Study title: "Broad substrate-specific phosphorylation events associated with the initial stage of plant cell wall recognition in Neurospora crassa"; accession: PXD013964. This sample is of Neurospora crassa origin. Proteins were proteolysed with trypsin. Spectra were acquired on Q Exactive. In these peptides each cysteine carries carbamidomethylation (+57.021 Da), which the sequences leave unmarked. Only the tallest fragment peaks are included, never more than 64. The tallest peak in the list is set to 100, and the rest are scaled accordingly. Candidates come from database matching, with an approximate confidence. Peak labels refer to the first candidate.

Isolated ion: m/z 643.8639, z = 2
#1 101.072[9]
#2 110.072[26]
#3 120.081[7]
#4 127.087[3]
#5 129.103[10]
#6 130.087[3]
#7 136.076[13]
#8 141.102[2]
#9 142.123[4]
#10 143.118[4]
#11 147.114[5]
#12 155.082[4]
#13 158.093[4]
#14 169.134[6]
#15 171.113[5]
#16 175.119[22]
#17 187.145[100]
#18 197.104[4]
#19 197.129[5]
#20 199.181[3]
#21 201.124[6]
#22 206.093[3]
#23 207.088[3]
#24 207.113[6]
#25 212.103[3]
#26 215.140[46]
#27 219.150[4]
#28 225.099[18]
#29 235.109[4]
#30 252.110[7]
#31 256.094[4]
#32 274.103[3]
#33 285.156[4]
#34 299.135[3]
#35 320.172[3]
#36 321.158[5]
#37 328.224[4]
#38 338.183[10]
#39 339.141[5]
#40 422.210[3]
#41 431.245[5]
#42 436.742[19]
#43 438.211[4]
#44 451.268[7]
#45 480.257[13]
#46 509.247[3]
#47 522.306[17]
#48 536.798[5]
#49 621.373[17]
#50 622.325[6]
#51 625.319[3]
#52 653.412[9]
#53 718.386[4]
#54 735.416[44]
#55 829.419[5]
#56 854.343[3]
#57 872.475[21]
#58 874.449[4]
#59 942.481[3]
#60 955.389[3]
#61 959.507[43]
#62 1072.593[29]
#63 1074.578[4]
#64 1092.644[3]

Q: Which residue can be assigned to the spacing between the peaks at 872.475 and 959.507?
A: That is a gap of 87.032, so it matches serine (S) (residue mass 87.032).

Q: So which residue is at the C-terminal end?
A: Residue: arginine (R).

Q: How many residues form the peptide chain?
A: 11 amino acid residues.

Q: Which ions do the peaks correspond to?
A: {"110.072": "imm H", "136.076": "imm Y", "143.118": "int. VA-CO", "158.093": "y1-NH3", "171.113": "int. VA", "175.119": "y1", "187.145": "a2", "197.104": "int. SH-CO", "197.129": "b2-H2O", "201.124": "int. IS", "207.088": "int. SH-H2O", "215.140": "b2", "225.099": "int. SH", "252.110": "int. HN", "285.156": "int. NVA", "320.172": "y2-H2O", "321.158": "y2-NH3", "328.224": "b3", "338.183": "y2", "339.141": "int. SHN", "436.742": "y7^2", "438.211": "int. SHNV", "451.268": "y3", "480.257": "y8^2", "522.306": "y4", "536.798": "y9^2", "621.373": "y5", "718.386": "y6-NH3", "735.416": "y6", "872.475": "y7", "942.481": "y8-NH3", "959.507": "y8", "1072.593": "y9"}

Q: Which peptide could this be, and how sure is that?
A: TIISHNVAIYR (prob. 99%)

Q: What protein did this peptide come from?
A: NADH-cytochrome b5 reductase 1 (cbr1, Q7RXL1), residues 72 to 82.

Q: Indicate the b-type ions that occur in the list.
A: b2 and b3.